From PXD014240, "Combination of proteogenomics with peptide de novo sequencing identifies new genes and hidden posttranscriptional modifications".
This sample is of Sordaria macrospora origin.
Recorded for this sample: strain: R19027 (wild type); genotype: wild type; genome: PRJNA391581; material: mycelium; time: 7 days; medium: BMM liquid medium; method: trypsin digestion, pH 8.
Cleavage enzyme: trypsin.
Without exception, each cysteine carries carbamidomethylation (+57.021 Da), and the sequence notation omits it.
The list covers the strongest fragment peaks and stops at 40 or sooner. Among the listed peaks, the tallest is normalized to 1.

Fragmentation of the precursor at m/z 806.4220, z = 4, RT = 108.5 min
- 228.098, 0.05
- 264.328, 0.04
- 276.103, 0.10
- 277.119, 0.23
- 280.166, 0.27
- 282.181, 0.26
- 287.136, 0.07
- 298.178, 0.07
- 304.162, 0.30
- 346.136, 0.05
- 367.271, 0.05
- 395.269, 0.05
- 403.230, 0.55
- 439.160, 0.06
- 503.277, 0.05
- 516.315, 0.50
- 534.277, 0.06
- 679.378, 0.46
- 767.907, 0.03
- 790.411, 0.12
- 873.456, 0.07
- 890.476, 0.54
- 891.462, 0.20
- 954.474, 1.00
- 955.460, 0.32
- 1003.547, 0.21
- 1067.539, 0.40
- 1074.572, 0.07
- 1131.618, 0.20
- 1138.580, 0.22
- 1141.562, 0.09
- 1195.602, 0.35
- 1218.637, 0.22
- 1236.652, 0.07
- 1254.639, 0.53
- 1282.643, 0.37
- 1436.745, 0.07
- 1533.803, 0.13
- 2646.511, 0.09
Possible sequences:
1. IPALTDKLEDGTPISLFESGAIM[Oxidation]QYLVER (90%)
Modifications: oxidation on M23; Error: +1.8 ppm; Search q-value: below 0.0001; Source protein: Glutathione S-transferase (SMACR_04477, A0A8S9A1Q6); Neutral mass: 3221.659 Da; Stretches of unproven order: I1-A3, T5-T12, P13-E18, M23-Q24, E28-R29
Matched peaks: 276.103 M[Oxidation]Q internal; 277.119 FE internal; 280.166 PIS-H2O internal; 282.181 b3; 287.136 y2-NH3; 298.178 PIS internal; 304.162 y2; 367.271 a4; 395.269 b4; 403.230 y3; 516.315 y4; 534.277 y8 2+; 679.378 y5; 767.907 b15-NH3 2+; 790.411 y6-NH3; 890.476 y7-CH4SO; 954.474 y7; 1067.539 y8; 1131.618 y10-CH4SO; 1138.580 y9; 1195.602 y10; 1236.652 b12-H2O; 1254.639 b12; 1282.643 y11; 1533.803 b15-H2O